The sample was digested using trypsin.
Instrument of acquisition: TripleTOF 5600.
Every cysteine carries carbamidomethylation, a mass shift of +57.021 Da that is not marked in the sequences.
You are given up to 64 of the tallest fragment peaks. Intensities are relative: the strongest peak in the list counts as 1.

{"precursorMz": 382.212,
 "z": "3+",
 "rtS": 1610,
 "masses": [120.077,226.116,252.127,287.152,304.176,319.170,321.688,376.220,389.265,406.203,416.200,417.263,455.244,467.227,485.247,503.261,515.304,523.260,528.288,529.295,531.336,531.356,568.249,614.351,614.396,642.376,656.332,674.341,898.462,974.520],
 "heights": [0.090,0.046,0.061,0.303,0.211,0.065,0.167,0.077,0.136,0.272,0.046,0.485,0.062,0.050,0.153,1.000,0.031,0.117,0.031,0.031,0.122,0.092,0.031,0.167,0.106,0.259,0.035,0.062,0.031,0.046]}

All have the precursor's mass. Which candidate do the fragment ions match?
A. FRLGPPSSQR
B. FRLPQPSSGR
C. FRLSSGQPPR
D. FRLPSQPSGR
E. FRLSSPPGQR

Pick B, FRLPQPSSGR. Matching the b and y ions to the spectrum gives 2 for A, 8 for B, 2 for C, 3 for D and 2 for E.

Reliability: firm, 99%
What each peak is: 226.116 [internal PQ] | 252.127 [y5++] | 287.152 [b2-NH3] | 304.176 [b2] | 319.170 [y3] | 321.688 [b5++] | 389.265 [a3] | 406.203 [y4] | 417.263 [b3] | 485.247 [y5-H2O] | 503.261 [y5] | 642.376 [b5]